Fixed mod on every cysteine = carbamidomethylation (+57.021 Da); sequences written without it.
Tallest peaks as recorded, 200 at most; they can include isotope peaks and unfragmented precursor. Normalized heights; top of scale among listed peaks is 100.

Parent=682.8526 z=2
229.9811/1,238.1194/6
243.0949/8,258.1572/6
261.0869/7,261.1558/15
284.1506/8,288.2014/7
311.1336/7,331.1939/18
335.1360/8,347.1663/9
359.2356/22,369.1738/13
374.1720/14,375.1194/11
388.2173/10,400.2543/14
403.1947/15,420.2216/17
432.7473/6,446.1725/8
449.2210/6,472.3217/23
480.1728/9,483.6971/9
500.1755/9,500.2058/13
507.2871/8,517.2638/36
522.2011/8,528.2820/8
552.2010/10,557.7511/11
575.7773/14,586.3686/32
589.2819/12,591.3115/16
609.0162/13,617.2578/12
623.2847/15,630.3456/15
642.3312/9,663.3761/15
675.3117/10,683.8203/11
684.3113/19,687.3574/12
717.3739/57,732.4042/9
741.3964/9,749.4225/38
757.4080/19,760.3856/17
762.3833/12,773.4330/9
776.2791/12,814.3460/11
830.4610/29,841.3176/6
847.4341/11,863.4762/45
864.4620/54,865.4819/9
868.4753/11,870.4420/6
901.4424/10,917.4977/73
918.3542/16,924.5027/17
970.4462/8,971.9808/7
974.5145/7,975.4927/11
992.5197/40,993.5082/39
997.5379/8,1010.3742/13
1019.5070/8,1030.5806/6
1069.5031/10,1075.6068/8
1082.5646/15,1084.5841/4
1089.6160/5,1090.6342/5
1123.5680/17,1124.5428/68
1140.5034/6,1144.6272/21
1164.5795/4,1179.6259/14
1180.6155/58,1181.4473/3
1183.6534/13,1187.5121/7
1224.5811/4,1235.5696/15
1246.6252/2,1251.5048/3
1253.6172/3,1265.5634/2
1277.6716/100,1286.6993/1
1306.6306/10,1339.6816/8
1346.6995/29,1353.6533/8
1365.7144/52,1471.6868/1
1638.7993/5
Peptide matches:
#1 GYGGLSLSIEGPSK 0.90
Formula: C60H97N15O21; Precursor error: -5.6 ppm; Share of listed intensity explained: 16%; Source protein: Filamin-A (FLNA, P21333); Position in protein: 2076-2089; Organism: Homo sapiens; Precursor neutral mass: 1363.691 Da; Order not fixed by the main ion series: G1-Y2, P12-K14
Matched peaks: 917.4977 [y9] | 717.3739 [y7] | 517.2638 [y5] | 830.4610 [y8] | 1144.6272 [y12] | 331.1939 [y3] | 630.3456 [y6] | 388.2173 [y4] | 335.1360 [b4] | 507.2871 [y10-NH3 2+] | 1030.5806 [y10]

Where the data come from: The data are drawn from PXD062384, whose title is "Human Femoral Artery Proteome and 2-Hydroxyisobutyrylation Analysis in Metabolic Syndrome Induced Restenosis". The specimen is from Homo sapiens. Proteins were cut into peptides with trypsin. Data were collected on timsTOF Pro. The peak lists were processed by MaxQuant, which moves fragments of known charge to their 1+ m/z.